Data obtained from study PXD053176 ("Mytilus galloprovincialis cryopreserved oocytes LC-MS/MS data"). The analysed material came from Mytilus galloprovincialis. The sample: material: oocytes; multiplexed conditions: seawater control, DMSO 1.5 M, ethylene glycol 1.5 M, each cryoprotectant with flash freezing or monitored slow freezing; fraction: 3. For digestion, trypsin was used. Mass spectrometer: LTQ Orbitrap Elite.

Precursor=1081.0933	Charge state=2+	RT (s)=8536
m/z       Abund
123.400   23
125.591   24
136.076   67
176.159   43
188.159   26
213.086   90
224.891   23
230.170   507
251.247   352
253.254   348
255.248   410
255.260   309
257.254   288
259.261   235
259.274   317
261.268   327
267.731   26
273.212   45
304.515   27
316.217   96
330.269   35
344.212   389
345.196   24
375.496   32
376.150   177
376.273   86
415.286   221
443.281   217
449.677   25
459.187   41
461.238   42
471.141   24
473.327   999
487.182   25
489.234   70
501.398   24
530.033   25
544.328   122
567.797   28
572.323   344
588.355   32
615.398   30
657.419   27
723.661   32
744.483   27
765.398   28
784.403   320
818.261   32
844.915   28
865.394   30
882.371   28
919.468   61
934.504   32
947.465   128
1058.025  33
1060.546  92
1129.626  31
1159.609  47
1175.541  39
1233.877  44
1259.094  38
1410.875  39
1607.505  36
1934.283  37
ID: (tmt)-NVEPDYLVTVDVDPK(tmt)
Match confidence: 99%
Not ruled out: -
Monoisotopic mass: 2160.1720 Da
Precursor error: +0.0 ppm
Backbone bonds with an ion: 10 of 14
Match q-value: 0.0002
Measured neutral mass: 2160.172 Da
Stretches of unproven order: P4-D5, T9-V12
Annotation: 136.076 imm. Y | 213.086 internal PD | 230.170 tag ion | 316.217 a1 | 344.212 b1 | 376.150 internal PDY | 376.273 y1 | 415.286 a2 | 443.281 b2 | 473.327 y2 | 489.234 internal PDYL | 544.328 a3 | 572.323 b3 | 588.355 y3 | 784.403 b5 | 919.468 a6 | 947.465 b6 | 1060.546 b7 | 1159.609 b8